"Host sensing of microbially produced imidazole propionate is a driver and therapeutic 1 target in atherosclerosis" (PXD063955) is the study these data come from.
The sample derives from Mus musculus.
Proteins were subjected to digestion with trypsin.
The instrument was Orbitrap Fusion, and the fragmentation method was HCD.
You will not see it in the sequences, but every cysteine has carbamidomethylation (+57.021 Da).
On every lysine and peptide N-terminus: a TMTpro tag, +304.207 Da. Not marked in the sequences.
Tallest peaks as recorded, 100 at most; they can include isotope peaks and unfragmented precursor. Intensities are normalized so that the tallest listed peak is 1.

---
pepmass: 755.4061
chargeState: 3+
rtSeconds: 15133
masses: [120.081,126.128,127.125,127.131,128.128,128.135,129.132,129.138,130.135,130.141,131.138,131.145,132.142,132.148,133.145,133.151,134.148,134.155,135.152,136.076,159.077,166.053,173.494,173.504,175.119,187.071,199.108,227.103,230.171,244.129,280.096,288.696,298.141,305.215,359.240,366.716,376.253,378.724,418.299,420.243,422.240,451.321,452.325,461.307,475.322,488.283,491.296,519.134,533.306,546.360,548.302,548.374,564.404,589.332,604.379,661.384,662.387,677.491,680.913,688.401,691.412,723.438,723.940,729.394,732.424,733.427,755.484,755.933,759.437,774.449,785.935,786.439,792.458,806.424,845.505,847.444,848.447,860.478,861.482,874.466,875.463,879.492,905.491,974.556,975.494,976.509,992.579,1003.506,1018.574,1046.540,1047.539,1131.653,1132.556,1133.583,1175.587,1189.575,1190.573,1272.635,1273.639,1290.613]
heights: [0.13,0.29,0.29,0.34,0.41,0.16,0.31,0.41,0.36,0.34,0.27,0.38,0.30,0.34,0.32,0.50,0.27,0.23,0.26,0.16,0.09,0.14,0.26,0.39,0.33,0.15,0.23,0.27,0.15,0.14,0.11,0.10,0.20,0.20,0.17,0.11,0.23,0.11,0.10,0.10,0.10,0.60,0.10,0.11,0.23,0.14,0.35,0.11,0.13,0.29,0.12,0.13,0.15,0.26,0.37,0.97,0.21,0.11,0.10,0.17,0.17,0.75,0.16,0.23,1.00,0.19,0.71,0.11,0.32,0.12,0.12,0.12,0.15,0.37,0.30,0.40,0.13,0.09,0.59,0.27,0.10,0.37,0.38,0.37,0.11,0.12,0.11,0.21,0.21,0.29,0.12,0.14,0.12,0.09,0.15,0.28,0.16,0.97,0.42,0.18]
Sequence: WLSTSIPEAQWQSSLAR
Match probability: 99%
Modified residues: only the fixed ones
Calculated mass: 2263.1922 Da
Mass error: +1.9 ppm
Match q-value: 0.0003
From protein: Fatty acid synthase (Fasn, P19096)
Residues the ladder does not order: W11-Q12, L15-A16
Matched peaks: 126.128: reporter ion | 127.125: reporter ion | 127.131: reporter ion | 128.128: reporter ion | 128.135: reporter ion | 129.132: reporter ion | 129.138: reporter ion | 130.135: reporter ion | 130.141: reporter ion | 131.138: reporter ion | 131.145: reporter ion | 132.142: reporter ion | 132.148: reporter ion | 133.145: reporter ion | 133.151: reporter ion | 134.148: reporter ion | 134.155: reporter ion | 135.152: reporter ion | 175.119: y1 | 298.141: int PEA | 305.215: whole tag | 359.240: y3 | 491.296: b1 | 533.306: y5 | 604.379: b2 | 691.412: b3 | 774.449: b4-H2O | 792.458: b4 | 847.444: y7 | 848.447: y7+i | 861.482: b5-H2O | 879.492: b5 | 974.556: b6-H2O | 975.494: y8 | 992.579: b6 | 1046.540: y9 | 1047.539: y9+i | 1175.587: y10 | 1272.635: y11 | 1273.639: y11+i